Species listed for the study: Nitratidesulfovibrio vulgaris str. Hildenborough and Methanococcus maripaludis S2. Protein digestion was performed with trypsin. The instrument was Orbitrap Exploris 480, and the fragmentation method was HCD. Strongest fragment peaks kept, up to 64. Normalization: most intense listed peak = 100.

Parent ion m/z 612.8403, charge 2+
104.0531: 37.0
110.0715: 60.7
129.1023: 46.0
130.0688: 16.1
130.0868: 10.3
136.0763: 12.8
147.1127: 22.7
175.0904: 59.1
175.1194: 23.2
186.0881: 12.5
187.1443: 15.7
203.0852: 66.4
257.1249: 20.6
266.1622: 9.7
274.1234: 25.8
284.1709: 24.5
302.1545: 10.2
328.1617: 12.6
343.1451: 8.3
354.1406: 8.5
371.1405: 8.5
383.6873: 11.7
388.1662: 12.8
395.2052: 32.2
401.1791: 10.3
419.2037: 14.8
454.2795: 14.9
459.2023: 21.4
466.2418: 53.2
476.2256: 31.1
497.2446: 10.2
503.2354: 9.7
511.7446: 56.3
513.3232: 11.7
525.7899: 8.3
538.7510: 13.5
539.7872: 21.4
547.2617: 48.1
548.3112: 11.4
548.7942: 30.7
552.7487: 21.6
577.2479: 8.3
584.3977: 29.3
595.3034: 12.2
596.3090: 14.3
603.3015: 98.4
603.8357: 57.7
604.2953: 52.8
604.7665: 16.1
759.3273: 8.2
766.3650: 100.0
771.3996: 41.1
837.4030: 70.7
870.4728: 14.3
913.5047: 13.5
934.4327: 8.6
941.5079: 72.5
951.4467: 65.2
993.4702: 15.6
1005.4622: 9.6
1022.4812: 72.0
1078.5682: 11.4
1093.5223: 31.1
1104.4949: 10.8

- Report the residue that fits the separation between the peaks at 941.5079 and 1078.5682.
  Gap of 137.0603 observed, consistent with residue mass 137.0589 for histidine (H).

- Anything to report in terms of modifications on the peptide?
  No reportable modification.

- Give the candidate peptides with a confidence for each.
  ERGVTIDVAHK, 99%

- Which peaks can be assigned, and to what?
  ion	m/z
immonium H	110.0715
y1-H2O	129.1023
y1-NH3	130.0868
y1	147.1127
y2-H2O	266.1622
y2	284.1709
y4	454.2795
b10++	539.7872
y10++	548.3112
parent-H2O++	603.8357
b7	771.3996
b8	870.4728
b9	941.5079
b10	1078.5682

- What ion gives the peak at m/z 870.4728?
  m/z: 870.4728 | Ion: b8 | Description: the first 8 residues (ERGVTIDV), charge 1+

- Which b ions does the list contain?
  b7, b8, b9 and b10.

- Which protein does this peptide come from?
  Elongation factor 1-alpha (tuf, Q6LXI1, Methanococcus maripaludis), residues 68 to 78.

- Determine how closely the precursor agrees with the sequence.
  Theoretical m/z 612.8384; mass error +3.1 ppm.